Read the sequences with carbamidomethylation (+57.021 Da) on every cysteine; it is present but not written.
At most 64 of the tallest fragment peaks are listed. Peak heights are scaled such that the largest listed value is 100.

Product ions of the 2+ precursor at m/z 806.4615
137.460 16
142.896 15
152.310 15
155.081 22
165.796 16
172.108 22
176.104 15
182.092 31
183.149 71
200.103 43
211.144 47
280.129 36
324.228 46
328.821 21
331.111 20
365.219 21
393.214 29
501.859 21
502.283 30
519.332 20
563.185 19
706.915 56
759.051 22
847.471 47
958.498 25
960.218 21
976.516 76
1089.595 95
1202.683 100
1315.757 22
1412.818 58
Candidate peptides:
#1 QAPIIIEAQEMLKK | 99%
Modified residues: none; Precursor mass error: +1.2 ppm; Backbone bonds with an ion: 7 of 13; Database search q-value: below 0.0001; Protein match: Arginine--tRNA ligase (argS, A5FND6); Organism: Flavobacterium johnsoniae; Stretches of unproven order: Q1-A2, A8-E10, M11-K14
Peak labels: 172.108: a2, 182.092: b2-H2O, 183.149: PI-CO internal, 200.103: b2, 211.144: PI internal, 280.129: b3-NH3, 324.228: PII internal, 393.214: b4-NH3, 519.332: y4, 706.915: y12++, 847.471: y7, 958.498: y8-H2O, 976.516: y8, 1089.595: y9, 1202.683: y10, 1315.757: y11, 1412.818: y12

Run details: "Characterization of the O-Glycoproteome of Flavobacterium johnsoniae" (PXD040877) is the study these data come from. Organism of origin: Flavobacterium johnsoniae UW101. Sample details: strain: UW101; extract: SDS-PAGE gel bands, trypsin digest. The digest was prepared with trypsin. MS used: Orbitrap Fusion Lumos.